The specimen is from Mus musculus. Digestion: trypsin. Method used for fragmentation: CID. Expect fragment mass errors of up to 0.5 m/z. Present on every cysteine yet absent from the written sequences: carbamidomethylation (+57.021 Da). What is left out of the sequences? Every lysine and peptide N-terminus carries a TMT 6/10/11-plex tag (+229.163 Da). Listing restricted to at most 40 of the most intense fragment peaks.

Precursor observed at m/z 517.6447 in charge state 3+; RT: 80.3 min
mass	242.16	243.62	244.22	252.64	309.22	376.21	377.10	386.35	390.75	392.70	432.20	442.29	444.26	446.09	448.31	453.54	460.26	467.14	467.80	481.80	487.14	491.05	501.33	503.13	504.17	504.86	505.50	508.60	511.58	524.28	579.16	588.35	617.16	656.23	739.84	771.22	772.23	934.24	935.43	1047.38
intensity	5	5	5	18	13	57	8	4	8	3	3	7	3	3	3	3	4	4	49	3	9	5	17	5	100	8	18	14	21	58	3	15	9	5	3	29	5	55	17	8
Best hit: LEALDYLQK, 99%
Modifications: only the fixed ones; Monoisotopic mass: 1549.9121 Da; Mass error: +0.1 ppm; Explained intensity: 81%; Backbone bonds with an ion: 6 of 8; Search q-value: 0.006; From protein: PHD finger protein 20-like protein 1 (Phf20l1, Q8CCJ9); Location: 19-27; Taxon: Mus musculus; Residues the ladder does not order: L1-A3
Assignments:
y1: 376.21
y2: 504.17
y2(2+): 252.64
y3: 617.16
y3(2+): 309.22
y4(2+): 390.75
y5(2+): 448.31
y6(2+): 504.86
b4: 656.23
b5: 771.22
b6: 934.24
b6(2+): 467.80
b7: 1047.38
b7(2+): 524.28
b8(2+): 588.35
y2-NH3: 487.14
b8-H2O(2+): 579.16
a2: 444.26
prec-H2O(3+): 511.58
b5 isotope: 772.23
b6 isotope: 935.43